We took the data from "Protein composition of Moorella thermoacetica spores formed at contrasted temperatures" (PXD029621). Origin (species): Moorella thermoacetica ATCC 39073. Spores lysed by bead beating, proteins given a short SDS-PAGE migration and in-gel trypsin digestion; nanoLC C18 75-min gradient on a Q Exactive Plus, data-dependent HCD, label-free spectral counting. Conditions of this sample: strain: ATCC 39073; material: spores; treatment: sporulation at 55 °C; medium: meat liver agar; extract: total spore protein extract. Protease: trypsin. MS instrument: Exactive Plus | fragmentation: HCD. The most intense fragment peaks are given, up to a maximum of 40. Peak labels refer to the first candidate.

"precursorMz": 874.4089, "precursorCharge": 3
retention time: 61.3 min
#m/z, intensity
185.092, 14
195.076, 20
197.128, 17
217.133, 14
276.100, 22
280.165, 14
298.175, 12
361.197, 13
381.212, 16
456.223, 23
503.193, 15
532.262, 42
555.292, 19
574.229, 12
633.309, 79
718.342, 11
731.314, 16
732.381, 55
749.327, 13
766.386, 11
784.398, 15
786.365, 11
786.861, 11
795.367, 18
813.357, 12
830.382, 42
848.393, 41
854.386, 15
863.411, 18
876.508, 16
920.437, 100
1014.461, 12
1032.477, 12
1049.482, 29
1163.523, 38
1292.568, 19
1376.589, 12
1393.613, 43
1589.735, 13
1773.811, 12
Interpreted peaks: {"185.092": "int. PS", "197.128": "int. VP", "276.100": "b2", "280.165": "int. TVP-H2O", "298.175": "int. TVP", "361.197": "y2", "381.212": "int. VPSP", "456.223": "b4-CH4SO", "503.193": "b4-NH3", "532.262": "y4", "574.229": "b5-NH3", "633.309": "y5", "731.314": "b7-H2O", "732.381": "y6", "749.327": "b7", "784.398": "b8-CH4SO", "786.365": "y14-H2O(2+)", "786.861": "y14-NH3(2+)", "795.367": "y14(2+)", "830.382": "b8-H2O", "848.393": "b8", "863.411": "y7", "920.437": "y8", "1014.461": "b10-H2O", "1032.477": "b10", "1049.482": "y9", "1163.523": "y10", "1292.568": "y11", "1376.589": "y12-NH3", "1393.613": "y12", "1589.735": "y14", "1773.811": "y16"}
What it could be:
1. QM[Oxidation]PFAGTVPSPVTENEGMVTGNWR, probability 99%
Mods: oxidation on M2 | Chemical formula: C113H173N31O37S2 | Calculated monoisotopic mass: 2620.2050 Da | Bond coverage: 14 of 23 | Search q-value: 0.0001 | Stretches of unproven order: Q1-M2, P3-T7, P9-S10, P11-V12, G21-N22, W23-R24